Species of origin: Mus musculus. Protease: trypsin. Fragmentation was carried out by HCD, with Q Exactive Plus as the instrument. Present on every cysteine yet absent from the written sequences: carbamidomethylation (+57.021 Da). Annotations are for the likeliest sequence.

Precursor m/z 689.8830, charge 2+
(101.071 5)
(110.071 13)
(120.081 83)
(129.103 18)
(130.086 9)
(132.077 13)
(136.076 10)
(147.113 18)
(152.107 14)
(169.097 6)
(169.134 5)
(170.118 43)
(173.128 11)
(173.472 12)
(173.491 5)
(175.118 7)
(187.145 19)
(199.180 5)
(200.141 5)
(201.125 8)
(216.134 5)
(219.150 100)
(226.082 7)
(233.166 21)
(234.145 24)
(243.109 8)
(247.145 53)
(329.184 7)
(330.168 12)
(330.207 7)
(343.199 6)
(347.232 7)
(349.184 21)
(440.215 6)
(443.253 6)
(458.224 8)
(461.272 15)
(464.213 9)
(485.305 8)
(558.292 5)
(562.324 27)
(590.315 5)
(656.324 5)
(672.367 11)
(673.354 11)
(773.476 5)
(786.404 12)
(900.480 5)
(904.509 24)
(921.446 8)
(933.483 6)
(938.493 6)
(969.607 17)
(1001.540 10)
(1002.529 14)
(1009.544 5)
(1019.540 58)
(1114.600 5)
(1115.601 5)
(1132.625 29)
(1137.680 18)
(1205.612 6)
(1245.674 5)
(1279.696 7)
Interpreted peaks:
| m/z | ion |
|---|---|
| 101.071 | imm. Q |
| 120.081 | imm. F |
| 129.103 | y1-H2O |
| 130.086 | y1-NH3 |
| 147.113 | y1 |
| 173.128 | int LS-CO |
| 201.125 | int LS |
| 216.134 | y2-H2O |
| 219.150 | a2 |
| 234.145 | y2 |
| 247.145 | b2 |
| 329.184 | int TNL |
| 330.168 | int DK(hib) |
| 330.207 | y3-NH3 |
| 343.199 | int K(hib)Q |
| 347.232 | y3 |
| 443.253 | int IDK(hib) |
| 458.224 | int DK(hib)Q |
| 461.272 | y4 |
| 558.292 | int K(hib)QTN |
| 562.324 | y5 |
| 672.367 | b5-NH3 |
| 673.354 | y6-NH3 |
| 900.480 | b7-H2O |
| 904.509 | y7 |
| 1001.540 | y8-H2O |
| 1019.540 | y8 |
| 1114.600 | y9-H2O |
| 1115.601 | y9-NH3 |
| 1132.625 | y9 |
| 1279.696 | y10 |
Leading candidate: VFIDK(hib)QTNLSK
Conf.: probable, 90%
Modifications: hydroxyisobutyrylation on K5
Molecular formula: C62H103N15O20
Calculated monoisotopic mass: 1377.7504 Da
Error: +0.8 ppm
Bonds covered: 9 of 10
Neutral mass: 1377.751 Da